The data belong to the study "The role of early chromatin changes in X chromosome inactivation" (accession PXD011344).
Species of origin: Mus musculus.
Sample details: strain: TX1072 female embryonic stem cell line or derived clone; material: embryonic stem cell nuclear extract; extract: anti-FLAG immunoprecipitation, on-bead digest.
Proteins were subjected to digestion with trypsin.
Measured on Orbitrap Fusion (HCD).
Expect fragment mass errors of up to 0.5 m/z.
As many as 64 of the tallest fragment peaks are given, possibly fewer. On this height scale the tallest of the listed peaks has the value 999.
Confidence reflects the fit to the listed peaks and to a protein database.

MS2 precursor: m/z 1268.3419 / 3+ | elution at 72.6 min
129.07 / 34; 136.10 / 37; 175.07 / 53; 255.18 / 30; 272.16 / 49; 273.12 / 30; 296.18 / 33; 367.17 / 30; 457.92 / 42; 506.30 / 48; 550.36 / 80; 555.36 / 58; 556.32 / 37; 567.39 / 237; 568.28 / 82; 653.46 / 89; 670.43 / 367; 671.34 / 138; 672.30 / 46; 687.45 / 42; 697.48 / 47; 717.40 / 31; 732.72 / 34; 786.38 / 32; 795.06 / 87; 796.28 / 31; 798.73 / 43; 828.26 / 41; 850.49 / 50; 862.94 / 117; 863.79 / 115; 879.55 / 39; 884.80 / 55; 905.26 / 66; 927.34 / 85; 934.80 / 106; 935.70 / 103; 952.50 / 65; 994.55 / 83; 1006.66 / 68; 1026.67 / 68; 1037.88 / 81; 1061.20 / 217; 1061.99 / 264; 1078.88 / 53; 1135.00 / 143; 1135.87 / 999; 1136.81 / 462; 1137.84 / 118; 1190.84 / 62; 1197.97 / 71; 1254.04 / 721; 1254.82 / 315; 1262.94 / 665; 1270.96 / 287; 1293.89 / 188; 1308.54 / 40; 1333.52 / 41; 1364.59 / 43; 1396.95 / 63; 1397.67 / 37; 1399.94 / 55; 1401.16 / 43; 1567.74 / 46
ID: RRLEDQAAAPSSGGLGSLTPSAAGSTSSLAGVGLLPPTPR
Certainty: probable, 90%
Mods: none | Molecular formula: C161H272N50O56 | Intensity explained: 25% | Organism: Mus musculus | Neutral mass: 3802.004 Da | Stretches of unproven order: R1-E4, D5-A9, P10-T19, P20-S21, A23-T26, L29-A30, G31-V32, G33-L35, P36-T38
Marked peaks:
mz,ion
129.07,a1
175.07,y1
255.18,y2-NH3
272.16,y2
296.18,b2-NH3
506.30,b9^2
550.36,y5-NH3
555.36,b4
567.39,y5
568.28,y5 13C
653.46,b5-NH3
670.43,b5 or b13^2
850.49,y8
927.34,b30-H2O^3
934.80,b19^2
994.55,b9-NH3
1006.66,y10
1026.67,b21^2
1061.99,b22^2
1190.84,y12
1364.59,y14